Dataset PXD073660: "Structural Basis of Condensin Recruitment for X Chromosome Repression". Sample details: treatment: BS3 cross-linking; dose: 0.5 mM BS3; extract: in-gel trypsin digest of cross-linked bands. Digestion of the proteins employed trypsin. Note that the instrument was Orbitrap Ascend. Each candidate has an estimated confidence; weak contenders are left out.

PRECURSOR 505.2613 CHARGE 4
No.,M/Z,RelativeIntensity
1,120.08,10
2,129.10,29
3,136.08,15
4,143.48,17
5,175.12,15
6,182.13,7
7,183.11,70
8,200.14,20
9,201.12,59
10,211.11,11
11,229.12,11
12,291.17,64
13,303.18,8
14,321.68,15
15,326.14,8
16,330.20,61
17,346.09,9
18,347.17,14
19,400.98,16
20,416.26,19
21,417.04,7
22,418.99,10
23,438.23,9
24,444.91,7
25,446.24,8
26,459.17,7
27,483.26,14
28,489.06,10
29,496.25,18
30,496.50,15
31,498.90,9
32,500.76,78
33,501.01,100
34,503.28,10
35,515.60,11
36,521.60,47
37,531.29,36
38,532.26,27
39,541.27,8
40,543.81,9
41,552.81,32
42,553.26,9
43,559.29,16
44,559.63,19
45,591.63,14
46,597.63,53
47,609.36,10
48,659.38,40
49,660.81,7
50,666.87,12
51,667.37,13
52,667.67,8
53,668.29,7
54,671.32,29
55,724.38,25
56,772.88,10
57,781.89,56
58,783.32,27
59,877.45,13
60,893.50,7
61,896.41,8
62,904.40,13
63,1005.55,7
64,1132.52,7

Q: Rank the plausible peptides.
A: QVDLDDDIVKW[Dioxidation]KDIQR
Estimated confidence: strong, 90%
Not ruled out: none

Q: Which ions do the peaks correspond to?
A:
y1 175.12
a2 200.14
int DL-CO 201.12
b2-NH3 211.11
int DL 229.12
y2 303.18
y5-NH3²⁺ 321.68
b3-NH3 326.14
y5²⁺ 330.20
int DDD 346.09
int KW[Dioxidation] 347.17
y3 416.26
b4-H2O 438.23
y10³⁺ 444.91
int VKW[Dioxidation] 446.24
int DLDD 459.17
y11³⁺ 483.26
precursor-H2O⁴⁺ 500.76
precursor-NH3⁴⁺ 501.01
y7²⁺ 503.28
y12³⁺ 521.60
y4 531.29
y8-H2O²⁺ 543.81
y8²⁺ 552.81
b5-H2O 553.26
y13³⁺ 559.29
y13³⁺ isotope 559.63
y14³⁺ 597.63
y9²⁺ 609.36
y5 659.38
y10²⁺ 666.87
y10²⁺ isotope 667.37
b6-H2O 668.29
b11-H2O²⁺ 671.32
y11²⁺ 724.38
y12-H2O²⁺ 772.88
y12²⁺ 781.89
b7-H2O 783.32
y6 877.45
b8-H2O 896.41
y7 1005.55